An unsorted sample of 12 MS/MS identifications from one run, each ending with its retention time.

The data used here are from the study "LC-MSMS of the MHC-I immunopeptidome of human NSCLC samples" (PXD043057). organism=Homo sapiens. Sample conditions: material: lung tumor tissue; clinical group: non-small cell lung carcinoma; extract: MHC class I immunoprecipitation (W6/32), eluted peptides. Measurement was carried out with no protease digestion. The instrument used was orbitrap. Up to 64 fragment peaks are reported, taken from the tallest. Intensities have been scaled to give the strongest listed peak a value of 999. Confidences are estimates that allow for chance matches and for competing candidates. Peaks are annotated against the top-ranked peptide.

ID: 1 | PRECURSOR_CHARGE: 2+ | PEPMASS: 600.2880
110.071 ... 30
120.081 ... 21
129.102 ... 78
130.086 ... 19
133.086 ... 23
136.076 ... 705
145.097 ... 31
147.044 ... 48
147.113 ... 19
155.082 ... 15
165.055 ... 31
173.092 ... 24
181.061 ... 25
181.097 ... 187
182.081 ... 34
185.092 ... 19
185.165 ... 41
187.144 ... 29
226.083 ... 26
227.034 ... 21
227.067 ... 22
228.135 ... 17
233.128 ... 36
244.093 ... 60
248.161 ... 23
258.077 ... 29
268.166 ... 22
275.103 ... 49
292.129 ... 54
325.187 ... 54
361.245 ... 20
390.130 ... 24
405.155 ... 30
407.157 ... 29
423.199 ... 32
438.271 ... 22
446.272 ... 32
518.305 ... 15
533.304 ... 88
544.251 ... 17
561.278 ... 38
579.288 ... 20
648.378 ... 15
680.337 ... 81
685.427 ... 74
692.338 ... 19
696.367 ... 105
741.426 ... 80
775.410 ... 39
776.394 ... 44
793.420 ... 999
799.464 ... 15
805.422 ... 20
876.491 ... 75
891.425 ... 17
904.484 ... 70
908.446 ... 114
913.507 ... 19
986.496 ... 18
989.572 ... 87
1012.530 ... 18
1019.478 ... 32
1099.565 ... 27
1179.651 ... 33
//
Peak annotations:
| m/z | ion |
|---|---|
| 446.272 | y4 |
| 533.304 | y5 |
| 696.367 | y6 |
| 793.420 | y7 |
| 908.446 | y8 |
| 292.129 | b2 |
| 407.157 | b3 |
| 775.410 | y7-H2O |
| 776.394 | y7-NH3 |
| 891.425 | y8-NH3 |
| 1019.478 | y9-NH3 |
| 275.103 | b2-NH3 |
| 390.130 | b3-NH3 |
| 244.093 | int QD |
| 561.278 | int PYSGR |
| 136.076 | immonium Y |
Shortlist:
1. YQDPYSGRTL | confident, 99%
Apparently also in the isolation window: ATINNPNLLTK, 2+, precursor 599.84. Ions: y1 147.113, b2 173.092, y2 248.161, y3 361.245, y6 685.427, y7 799.464, y8 913.507
Elution time: 38.2 minutes

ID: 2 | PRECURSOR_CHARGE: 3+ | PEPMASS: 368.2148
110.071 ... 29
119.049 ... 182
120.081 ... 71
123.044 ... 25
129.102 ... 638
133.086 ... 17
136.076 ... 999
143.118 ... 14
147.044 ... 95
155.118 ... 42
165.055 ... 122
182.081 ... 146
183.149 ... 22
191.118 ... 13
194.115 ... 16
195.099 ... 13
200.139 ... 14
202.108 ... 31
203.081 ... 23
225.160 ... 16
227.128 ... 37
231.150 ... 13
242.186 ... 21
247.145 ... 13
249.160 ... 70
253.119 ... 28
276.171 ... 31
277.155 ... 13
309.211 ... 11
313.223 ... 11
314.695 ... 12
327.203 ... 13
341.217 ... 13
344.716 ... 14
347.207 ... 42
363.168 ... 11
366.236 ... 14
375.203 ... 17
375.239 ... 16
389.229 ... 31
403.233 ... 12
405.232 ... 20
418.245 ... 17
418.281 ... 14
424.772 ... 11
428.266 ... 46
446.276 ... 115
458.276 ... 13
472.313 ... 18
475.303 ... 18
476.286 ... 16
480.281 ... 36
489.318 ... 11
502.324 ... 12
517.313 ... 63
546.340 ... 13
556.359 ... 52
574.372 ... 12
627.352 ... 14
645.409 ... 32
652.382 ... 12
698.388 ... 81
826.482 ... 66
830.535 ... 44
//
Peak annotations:
| m/z | ion |
|---|---|
| 182.081 | y1 |
| 253.119 | y2 |
| 480.281 | y4 |
| 627.352 | y5 |
| 698.388 | y6 |
| 826.482 | y7 |
| 277.155 | b2 |
| 476.286 | b4 |
| 405.232 | y7-NH3++ |
| 458.276 | b4-H2O |
| 249.160 | a2 |
| 200.139 | int KA |
| 242.186 | int LK |
| 276.171 | int FK |
| 313.223 | int LKA |
| 347.207 | int KAF |
| 375.239 | int FKV |
| 446.276 | int AFKV |
| 475.303 | int KAFK |
| 120.081 | immonium F |
| 136.076 | immonium Y |
Shortlist:
1. YLKAFKVAY | confident, 99%
Elution time: 49.0 minutes

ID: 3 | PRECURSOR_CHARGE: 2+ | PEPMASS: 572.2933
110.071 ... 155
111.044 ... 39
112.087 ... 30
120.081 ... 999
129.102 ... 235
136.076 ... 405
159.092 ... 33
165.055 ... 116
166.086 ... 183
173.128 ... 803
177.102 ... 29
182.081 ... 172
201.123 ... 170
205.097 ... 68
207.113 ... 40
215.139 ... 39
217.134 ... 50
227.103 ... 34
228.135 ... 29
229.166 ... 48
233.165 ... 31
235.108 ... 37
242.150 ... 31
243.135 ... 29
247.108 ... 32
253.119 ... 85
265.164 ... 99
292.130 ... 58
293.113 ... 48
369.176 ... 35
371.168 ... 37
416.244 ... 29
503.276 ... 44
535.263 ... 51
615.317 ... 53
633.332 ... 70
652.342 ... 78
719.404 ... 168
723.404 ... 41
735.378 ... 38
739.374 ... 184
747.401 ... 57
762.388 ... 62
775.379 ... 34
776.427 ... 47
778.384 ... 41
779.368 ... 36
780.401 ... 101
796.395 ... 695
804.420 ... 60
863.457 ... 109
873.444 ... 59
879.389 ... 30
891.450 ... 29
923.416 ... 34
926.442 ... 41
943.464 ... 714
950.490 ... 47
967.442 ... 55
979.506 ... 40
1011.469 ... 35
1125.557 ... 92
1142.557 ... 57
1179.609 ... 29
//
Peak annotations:
| m/z | ion |
|---|---|
| 182.081 | y1 |
| 652.342 | y5 |
| 739.374 | y6 |
| 796.395 | y7 |
| 943.464 | y8 |
| 201.123 | b2 |
| 735.378 | b7 |
| 292.130 | y2-H2O |
| 293.113 | y2-NH3 |
| 778.384 | y7-H2O |
| 779.368 | y7-NH3 |
| 926.442 | y8-NH3 |
| 173.128 | a2 |
| 177.102 | int FG-CO |
| 205.097 | int FG |
| 228.135 | int VQ |
| 112.087 | immonium R-NH3 |
| 120.081 | immonium F |
| 136.076 | immonium Y |
Shortlist:
1. SLFGSSRVQY | confident, 99%
Elution time: 50.9 minutes

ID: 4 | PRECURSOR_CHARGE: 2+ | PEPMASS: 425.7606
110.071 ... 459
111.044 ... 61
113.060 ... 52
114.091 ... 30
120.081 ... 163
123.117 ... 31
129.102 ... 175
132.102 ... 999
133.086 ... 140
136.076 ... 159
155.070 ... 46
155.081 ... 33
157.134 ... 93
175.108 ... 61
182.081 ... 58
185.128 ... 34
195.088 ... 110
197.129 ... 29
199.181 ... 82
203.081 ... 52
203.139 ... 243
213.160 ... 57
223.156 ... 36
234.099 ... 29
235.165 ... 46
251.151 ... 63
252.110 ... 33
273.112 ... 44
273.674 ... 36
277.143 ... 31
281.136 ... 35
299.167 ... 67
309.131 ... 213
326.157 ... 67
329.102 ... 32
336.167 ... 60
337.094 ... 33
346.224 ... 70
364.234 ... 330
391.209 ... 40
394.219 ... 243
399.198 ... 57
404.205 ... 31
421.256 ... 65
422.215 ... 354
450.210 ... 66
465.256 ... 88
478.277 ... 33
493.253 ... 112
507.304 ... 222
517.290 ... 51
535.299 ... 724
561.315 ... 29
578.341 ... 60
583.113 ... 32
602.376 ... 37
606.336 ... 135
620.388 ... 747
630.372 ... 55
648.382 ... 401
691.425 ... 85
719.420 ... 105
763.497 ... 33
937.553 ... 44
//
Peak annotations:
| m/z | ion |
|---|---|
| 132.102 | y1 |
| 203.139 | y2 |
| 364.234 | b3 |
| 421.256 | b4 |
| 478.277 | b5 |
| 535.299 | b6 |
| 648.382 | b7 |
| 719.420 | b8 |
| 114.091 | y1-H2O |
| 185.128 | y2-H2O |
| 346.224 | b3-H2O |
| 517.290 | b6-H2O |
| 630.372 | b7-H2O |
| 199.181 | a2 |
| 507.304 | a6 |
| 620.388 | a7 |
| 691.425 | a8 |
| 195.088 | int HG |
| 223.156 | int LH-CO |
| 251.151 | int LH |
| 252.110 | int HGG |
| 309.131 | int HGGG |
| 110.071 | immonium H |
Shortlist:
1. LLHGGGLAL | confident, 99%
Elution time: 53.6 minutes

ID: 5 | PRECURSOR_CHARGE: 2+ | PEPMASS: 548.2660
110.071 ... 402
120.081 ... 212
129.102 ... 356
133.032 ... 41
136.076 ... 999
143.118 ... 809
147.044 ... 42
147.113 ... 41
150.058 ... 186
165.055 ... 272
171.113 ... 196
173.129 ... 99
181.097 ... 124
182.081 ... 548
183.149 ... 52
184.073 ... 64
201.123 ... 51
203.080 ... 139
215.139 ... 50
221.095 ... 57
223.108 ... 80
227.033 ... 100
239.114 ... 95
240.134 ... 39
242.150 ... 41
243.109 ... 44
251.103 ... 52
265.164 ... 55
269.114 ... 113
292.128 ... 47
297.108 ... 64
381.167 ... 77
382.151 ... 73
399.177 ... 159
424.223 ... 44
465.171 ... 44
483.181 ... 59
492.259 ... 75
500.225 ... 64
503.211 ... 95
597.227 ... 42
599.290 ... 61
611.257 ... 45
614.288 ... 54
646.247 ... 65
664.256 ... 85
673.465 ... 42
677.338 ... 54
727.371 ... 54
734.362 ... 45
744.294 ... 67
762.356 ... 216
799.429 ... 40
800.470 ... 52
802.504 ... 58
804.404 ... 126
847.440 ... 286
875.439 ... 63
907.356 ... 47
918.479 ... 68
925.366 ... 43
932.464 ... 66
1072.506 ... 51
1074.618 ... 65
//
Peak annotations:
| m/z | ion |
|---|---|
| 150.058 | y1 |
| 221.095 | y2 |
| 804.404 | y7 |
| 932.464 | y8 |
| 292.128 | b2 |
| 762.356 | b6 |
| 875.439 | b7 |
| 734.362 | a6 |
| 847.440 | a7 |
| 242.150 | int GIA |
| 136.076 | immonium Y |
Shortlist:
1. YQQREGIAM | confident, 99%
Elution time: 33.8 minutes

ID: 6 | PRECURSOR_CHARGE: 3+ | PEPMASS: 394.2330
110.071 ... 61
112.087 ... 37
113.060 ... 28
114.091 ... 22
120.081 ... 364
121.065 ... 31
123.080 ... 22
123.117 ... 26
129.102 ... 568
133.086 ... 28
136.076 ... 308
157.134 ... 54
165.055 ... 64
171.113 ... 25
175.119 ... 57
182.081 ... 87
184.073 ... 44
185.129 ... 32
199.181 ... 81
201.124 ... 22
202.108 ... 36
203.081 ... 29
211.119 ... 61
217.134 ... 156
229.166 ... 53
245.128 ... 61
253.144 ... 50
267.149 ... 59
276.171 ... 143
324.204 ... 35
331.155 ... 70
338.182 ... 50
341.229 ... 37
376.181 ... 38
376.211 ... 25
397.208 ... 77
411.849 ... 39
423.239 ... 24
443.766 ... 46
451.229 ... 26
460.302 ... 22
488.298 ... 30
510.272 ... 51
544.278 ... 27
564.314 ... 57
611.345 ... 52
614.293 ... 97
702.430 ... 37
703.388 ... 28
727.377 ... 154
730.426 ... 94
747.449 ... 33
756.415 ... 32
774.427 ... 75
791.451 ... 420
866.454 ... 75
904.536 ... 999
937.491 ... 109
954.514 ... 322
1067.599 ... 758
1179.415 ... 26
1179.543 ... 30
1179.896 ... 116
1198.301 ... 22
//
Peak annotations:
| m/z | ion |
|---|---|
| 182.081 | y1 |
| 338.182 | y2 |
| 614.293 | y4 |
| 727.377 | y5 |
| 954.514 | y7 |
| 1067.599 | y8 |
| 866.454 | y6-NH3 |
| 937.491 | y7-NH3 |
| 199.181 | a2 |
| 341.229 | int LAR |
| 488.298 | int ARLF |
| 112.087 | immonium R-NH3 |
| 120.081 | immonium F |
| 136.076 | immonium Y |
Shortlist:
1. ILARLFERY | confident, 99%
Elution time: 57.6 minutes

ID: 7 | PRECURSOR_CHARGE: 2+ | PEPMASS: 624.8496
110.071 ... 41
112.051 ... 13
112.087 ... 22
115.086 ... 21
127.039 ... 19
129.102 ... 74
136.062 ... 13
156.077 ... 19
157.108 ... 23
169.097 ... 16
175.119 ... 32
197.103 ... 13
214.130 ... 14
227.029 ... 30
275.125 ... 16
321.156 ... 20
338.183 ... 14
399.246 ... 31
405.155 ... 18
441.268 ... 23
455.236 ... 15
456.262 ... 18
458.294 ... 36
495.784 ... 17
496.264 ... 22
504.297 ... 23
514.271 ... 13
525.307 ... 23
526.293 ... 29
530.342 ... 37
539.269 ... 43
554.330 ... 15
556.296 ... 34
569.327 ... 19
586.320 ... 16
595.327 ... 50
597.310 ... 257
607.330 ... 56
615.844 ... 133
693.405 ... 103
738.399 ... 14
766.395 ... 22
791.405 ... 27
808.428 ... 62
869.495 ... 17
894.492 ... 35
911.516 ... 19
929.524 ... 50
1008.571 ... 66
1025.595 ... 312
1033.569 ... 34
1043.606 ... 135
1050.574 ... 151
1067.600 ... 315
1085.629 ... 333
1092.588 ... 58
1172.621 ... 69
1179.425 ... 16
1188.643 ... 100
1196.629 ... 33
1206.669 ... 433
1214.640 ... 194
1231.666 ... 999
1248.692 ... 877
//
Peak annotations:
| m/z | ion |
|---|---|
| 338.183 | y2 |
| 693.405 | y5 |
| 808.428 | y6 |
| 1092.588 | y8 |
| 441.268 | b3 |
| 556.296 | b4 |
| 911.516 | b7 |
| 456.262 | b7++ |
| 321.156 | y2-NH3 |
| 791.405 | y6-NH3 |
| 539.269 | b4-NH3 |
| 766.395 | b6-NH3 |
| 894.492 | b7-NH3 |
| 525.307 | b8-H2O++ |
| 615.844 | precursor-H2O++ |
| 1248.692 | precursor |
| 112.087 | immonium R-NH3 |
Shortlist:
1. RQRDQVKRY | confident, 99%
Elution time: 12.4 minutes

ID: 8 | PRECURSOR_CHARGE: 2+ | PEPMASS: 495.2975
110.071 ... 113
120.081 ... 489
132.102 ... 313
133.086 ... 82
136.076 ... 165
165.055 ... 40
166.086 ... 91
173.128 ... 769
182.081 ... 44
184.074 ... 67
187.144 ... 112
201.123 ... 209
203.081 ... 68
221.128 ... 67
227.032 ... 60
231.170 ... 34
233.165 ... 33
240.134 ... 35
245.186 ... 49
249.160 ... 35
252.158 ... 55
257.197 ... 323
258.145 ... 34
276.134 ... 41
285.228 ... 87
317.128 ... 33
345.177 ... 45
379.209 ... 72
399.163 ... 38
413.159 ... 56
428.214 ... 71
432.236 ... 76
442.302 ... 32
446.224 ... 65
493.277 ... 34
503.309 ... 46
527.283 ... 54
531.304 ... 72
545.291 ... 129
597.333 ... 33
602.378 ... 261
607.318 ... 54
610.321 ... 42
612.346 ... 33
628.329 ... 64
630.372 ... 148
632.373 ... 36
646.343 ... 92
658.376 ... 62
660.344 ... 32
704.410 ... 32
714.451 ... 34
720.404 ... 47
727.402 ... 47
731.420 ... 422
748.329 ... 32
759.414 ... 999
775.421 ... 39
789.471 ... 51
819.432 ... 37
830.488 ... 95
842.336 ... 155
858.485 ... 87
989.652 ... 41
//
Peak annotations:
| m/z | ion |
|---|---|
| 132.102 | y1 |
| 231.170 | y2 |
| 789.471 | y8 |
| 201.123 | b2 |
| 258.145 | b3 |
| 446.224 | b5 |
| 545.291 | b6 |
| 658.376 | b7 |
| 858.485 | b9 |
| 240.134 | b3-H2O |
| 428.214 | b5-H2O |
| 527.283 | b6-H2O |
| 173.128 | a2 |
| 345.177 | int VGTS |
Shortlist:
1. TVGTSVLTVL | confident, 98%
Apparently also in the isolation window: FQRVVEVL, 2+, precursor 495.29. Ions: b2 276.134, b3 432.236, b4 531.304, b5 630.372, y6 714.451, b6 759.414
Elution time: 53.0 minutes

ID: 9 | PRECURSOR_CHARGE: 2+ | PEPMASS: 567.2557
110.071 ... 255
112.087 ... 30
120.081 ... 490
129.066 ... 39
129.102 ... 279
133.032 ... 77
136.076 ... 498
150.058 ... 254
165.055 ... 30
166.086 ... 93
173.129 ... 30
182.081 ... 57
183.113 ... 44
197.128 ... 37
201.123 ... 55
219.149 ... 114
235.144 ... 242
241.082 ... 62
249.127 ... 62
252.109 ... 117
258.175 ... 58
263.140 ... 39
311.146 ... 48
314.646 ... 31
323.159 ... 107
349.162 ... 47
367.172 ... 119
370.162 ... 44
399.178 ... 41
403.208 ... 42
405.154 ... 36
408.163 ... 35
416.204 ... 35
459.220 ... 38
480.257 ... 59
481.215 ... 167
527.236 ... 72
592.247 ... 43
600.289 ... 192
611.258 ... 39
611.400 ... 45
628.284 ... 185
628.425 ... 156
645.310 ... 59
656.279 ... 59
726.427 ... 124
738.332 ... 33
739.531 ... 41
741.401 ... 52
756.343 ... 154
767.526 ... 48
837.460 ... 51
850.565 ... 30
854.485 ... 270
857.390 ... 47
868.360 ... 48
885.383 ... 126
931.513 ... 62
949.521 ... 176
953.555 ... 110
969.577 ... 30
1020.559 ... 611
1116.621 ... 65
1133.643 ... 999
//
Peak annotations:
| m/z | ion |
|---|---|
| 150.058 | y1 |
| 249.127 | y2 |
| 367.172 | b3 |
| 481.215 | b4 |
| 628.284 | b5 |
| 314.646 | b5++ |
| 756.343 | b6 |
| 885.383 | b7 |
| 349.162 | b3-H2O |
| 611.258 | b5-NH3 |
| 738.332 | b6-H2O |
| 370.162 | b6-NH3++ |
| 868.360 | b7-NH3 |
| 600.289 | a5 |
| 857.390 | a7 |
| 399.178 | int HNF |
| 527.236 | int QHNF |
| 110.071 | immonium H |
| 120.081 | immonium F |
Shortlist:
1. TQHNFQEVM | confident, 99%
Elution time: 38.5 minutes

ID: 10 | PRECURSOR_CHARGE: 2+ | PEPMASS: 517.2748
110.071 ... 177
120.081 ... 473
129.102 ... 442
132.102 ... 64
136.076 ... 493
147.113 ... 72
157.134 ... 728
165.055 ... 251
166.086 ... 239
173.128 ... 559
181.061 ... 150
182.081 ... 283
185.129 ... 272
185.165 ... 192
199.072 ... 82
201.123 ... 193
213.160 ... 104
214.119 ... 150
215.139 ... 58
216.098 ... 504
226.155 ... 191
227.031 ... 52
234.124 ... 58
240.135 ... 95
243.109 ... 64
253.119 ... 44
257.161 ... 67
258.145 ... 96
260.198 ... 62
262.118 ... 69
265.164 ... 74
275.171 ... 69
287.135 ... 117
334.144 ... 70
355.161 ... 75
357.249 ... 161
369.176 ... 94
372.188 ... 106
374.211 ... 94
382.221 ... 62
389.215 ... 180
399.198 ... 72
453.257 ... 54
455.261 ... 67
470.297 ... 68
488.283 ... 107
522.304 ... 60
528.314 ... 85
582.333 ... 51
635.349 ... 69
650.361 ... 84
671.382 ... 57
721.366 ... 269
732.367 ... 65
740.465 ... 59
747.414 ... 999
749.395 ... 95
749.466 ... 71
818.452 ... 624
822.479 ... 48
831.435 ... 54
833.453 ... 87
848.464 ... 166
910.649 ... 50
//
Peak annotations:
| m/z | ion |
|---|---|
| 166.086 | y1 |
| 253.119 | y2 |
| 522.304 | y4 |
| 650.361 | y5 |
| 747.414 | y6 |
| 374.211 | y6++ |
| 818.452 | y7 |
| 216.098 | b2 |
| 287.135 | b3 |
| 199.072 | b2-NH3 |
| 382.221 | int PQR |
| 453.257 | int APQR |
| 582.333 | int PQRLS |
| 120.081 | immonium F |
Shortlist:
1. SQAPQRLSF | confident, 99%
Apparently also in the isolation window: AIVNFVNQK, 2+, precursor 516.80. Ions: y1 147.113, b2 185.129, y2 275.171, y3 389.215, y4 488.283, y5 635.349, y6 749.395, y7 848.464
Elution time: 43.6 minutes

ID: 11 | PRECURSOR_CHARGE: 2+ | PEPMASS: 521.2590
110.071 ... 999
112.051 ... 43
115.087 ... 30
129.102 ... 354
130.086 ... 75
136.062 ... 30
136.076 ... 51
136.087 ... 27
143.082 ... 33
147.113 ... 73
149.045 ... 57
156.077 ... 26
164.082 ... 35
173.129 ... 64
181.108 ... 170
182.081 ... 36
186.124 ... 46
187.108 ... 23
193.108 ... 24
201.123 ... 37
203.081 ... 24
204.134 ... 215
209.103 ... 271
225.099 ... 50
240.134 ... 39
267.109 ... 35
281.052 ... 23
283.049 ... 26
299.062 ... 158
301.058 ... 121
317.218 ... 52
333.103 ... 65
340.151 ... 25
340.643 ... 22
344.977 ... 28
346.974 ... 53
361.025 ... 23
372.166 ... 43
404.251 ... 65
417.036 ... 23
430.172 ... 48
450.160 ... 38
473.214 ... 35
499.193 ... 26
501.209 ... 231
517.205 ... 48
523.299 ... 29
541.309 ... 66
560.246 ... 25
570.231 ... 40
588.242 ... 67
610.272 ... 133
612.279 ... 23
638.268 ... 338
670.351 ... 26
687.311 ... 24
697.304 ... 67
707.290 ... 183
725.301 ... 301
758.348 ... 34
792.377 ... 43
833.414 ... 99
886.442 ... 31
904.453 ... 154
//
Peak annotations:
| m/z | ion |
|---|---|
| 147.113 | y1 |
| 204.134 | y2 |
| 317.218 | y3 |
| 404.251 | y4 |
| 541.309 | y5 |
| 670.351 | y6 |
| 833.414 | y7 |
| 904.453 | y8 |
| 209.103 | b2 |
| 372.166 | b3 |
| 501.209 | b4 |
| 638.268 | b5 |
| 725.301 | b6 |
| 129.102 | y1-H2O |
| 130.086 | y1-NH3 |
| 186.124 | y2-H2O |
| 187.108 | y2-NH3 |
| 523.299 | y5-H2O |
| 886.442 | y8-H2O |
| 707.290 | b6-H2O |
| 181.108 | a2 |
| 473.214 | a4 |
| 610.272 | a5 |
| 697.304 | a6 |
| 173.129 | int SL-CO |
| 201.123 | int SL |
| 225.099 | int HS |
| 267.109 | int EH |
| 430.172 | int YEH |
| 517.205 | int YEHS |
| 110.071 | immonium H |
| 136.076 | immonium Y |
Shortlist:
1. HAYEHSLGK | confident, 99%
Elution time: 14.7 minutes

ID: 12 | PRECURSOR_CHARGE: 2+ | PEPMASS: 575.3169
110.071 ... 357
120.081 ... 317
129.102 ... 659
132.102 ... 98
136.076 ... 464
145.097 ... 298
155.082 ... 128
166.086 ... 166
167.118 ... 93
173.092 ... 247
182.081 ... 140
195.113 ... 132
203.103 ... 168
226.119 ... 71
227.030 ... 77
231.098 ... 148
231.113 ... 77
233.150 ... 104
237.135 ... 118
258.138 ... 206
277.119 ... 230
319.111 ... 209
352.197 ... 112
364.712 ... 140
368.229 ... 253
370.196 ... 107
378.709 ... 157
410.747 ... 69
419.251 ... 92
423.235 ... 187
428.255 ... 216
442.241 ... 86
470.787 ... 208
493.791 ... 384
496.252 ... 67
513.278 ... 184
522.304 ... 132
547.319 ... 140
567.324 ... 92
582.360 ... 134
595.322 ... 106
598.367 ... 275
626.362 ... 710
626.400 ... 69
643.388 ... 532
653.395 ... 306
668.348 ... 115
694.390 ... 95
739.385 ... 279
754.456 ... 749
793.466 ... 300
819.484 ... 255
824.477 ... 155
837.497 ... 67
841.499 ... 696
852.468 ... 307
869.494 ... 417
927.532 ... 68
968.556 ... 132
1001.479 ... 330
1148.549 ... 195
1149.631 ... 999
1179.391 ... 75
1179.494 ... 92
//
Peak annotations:
| m/z | ion |
|---|---|
| 166.086 | y1 |
| 442.241 | b4 |
| 513.278 | b5 |
| 626.362 | b6 |
| 754.456 | b7 |
| 428.255 | b8++ |
| 277.119 | y2-H2O |
| 496.252 | b5-NH3 |
| 837.497 | b8-H2O |
| 419.251 | b8-H2O++ |
| 598.367 | a6 |
| 1149.631 | precursor |
| 120.081 | immonium F |
Shortlist:
1. AVRDALKTEF | confident, 99%
Elution time: 42.0 minutes